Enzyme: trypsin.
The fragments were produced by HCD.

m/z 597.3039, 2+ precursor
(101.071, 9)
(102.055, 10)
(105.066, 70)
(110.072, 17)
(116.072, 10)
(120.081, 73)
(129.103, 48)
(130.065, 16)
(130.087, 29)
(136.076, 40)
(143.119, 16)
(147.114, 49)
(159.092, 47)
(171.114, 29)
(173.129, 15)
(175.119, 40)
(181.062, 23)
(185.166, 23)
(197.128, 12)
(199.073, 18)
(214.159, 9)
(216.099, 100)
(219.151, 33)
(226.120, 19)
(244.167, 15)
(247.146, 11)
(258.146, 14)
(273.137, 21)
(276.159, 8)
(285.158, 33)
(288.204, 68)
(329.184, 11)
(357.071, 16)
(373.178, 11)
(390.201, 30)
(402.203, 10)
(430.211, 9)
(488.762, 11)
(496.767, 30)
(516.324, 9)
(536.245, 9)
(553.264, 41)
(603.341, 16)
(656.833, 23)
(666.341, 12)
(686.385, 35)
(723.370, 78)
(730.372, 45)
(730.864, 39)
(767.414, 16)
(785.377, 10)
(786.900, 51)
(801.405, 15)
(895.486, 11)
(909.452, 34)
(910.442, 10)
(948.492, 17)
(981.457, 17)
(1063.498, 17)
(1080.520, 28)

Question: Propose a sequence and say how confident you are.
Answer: {"LGNWGLYNEK": "near certain"}

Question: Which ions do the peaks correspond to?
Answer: 147.114 = y1 +K | 276.159 = y2 +E | 390.201 = y3 +N | 553.264 = y4 +Y | 723.370 = y6 +GL | 909.452 = y7 +W | 1080.520 = y9 +GN | 171.114 = b2 +LG | 285.158 = b3 +N | 129.103 = y1-H2O | 130.087 = y1-NH3 | 258.146 = y2-H2O | 373.178 = y3-NH3 | 536.245 = y4-NH3 | 1063.498 = y9-NH3 | 143.119 = a2 | 102.055 = immonium E | 136.076 = immonium Y | 159.092 = immonium W

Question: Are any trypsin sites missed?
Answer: Count: 0.

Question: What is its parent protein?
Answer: Iron-sulfur cluster assembly factor IBA57, mitochondrial (IBA57, P47158), residues 114 to 123.

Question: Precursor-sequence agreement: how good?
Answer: We calculate m/z 597.3011, so the error is +4.7 ppm.

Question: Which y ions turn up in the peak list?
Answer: y1, y2, y3, y4, y6, y7 and y9.